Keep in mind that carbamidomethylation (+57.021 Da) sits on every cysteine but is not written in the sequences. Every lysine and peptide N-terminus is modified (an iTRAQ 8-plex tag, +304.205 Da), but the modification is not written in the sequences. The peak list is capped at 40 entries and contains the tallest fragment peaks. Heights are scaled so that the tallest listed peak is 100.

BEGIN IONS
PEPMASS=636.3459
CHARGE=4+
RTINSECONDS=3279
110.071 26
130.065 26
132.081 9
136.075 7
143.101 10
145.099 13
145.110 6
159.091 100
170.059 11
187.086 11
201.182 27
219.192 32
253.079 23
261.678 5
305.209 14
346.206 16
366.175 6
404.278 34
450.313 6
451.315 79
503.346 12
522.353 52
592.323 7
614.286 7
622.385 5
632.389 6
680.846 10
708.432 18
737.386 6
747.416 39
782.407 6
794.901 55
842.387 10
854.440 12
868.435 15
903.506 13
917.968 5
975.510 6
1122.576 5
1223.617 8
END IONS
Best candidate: VVEDPMFTHLDFVWAK
Confidence in the match: near certain
Molecular formula: C106[13C]14H180N26[15N]2O30S
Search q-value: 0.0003
Protein match: Lipase (C7M84_000269, A0A3R7MMP8)
Protein positions: 386-401
Organism: Penaeus vannamei
Precursor neutral mass: 2541.354 Da
Order not fixed by the main ion series: P5-M6
Ion assignments: 451.315: y1, 522.353: y2, 261.678: y2^2+, 708.432: y3, 404.278: b1, 503.346: b2, 632.389: b3, 747.416: b4, 975.510: b6, 1122.576: b7, 1223.617: b8, 680.846: b9^2+, 737.386: b10^2+, 794.901: b11^2+, 868.435: b12^2+, 917.968: b13^2+, 346.206: y3-17^2+, 366.175: int HLD, 110.071: H immonium, 159.091: W immonium, 305.209: intact tag

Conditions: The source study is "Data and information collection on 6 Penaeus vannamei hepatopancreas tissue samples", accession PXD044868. The origin of the sample is Penaeus vannamei. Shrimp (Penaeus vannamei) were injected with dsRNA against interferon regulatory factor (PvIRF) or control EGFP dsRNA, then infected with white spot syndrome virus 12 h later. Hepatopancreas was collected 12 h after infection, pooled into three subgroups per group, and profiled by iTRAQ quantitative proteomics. Experimental condition: material: hepatopancreas; treatment: white spot syndrome virus infection; time: 12 h post infection. The digestion used trypsin. Acquisition was done on Q Exactive HF.